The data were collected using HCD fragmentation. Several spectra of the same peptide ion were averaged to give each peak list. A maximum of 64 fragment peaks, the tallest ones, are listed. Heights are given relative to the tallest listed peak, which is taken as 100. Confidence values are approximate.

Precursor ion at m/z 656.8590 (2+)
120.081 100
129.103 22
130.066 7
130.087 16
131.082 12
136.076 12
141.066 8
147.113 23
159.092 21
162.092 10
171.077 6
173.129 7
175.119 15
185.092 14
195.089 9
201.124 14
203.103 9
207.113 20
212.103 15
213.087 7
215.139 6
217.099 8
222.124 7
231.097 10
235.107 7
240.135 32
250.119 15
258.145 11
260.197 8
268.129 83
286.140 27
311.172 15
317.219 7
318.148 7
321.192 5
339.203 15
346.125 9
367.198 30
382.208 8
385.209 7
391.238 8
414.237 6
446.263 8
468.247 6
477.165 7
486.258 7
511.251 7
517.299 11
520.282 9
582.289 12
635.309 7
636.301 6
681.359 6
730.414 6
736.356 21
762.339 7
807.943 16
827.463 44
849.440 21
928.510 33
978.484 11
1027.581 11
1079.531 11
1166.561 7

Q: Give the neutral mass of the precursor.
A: Mass (neutral) 1311.703 Da, computed as (m/z − 1.00728) × 2.

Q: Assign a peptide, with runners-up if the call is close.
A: [+27.9949]-VGTVTPNVAEAVK (prob. 98%)

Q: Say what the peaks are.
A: y1-H2O+ = 129.103 | y1-NH3+ = 130.087 | y1+ = 147.113 | internal-TV-CO = 173.129 | b2+ = 185.092 | internal-TV = 201.124 | internal-PN = 212.103 | a3+ = 258.145 | b3-H2O+ = 268.129 | b3+ = 286.140 | internal-PNV = 311.172 | y3+ = 317.219 | b4-H2O+ = 367.198 | internal-PNVA = 382.208 | b4+ = 385.209 | y8++ = 414.237 | y4+ = 446.263 | b5-H2O+ = 468.247 | b5+ = 486.258 | internal-PNVAE = 511.251 | y5+ = 517.299 | internal-PNVAEA = 582.289 | y7+ = 730.414 | y8+ = 827.463 | b9-H2O+ = 849.440 | y9+ = 928.510 | b10-H2O+ = 978.484 | y10+ = 1027.581

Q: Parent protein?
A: Large ribosomal subunit protein uL1 (rplA, P0A7L0), residues 142 to 154.

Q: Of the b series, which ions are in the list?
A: b2, b3, b4 and b5.

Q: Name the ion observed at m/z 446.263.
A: The signal at m/z 446.263 is annotated y4+: the last 4 residues (EAVK), charge 1+.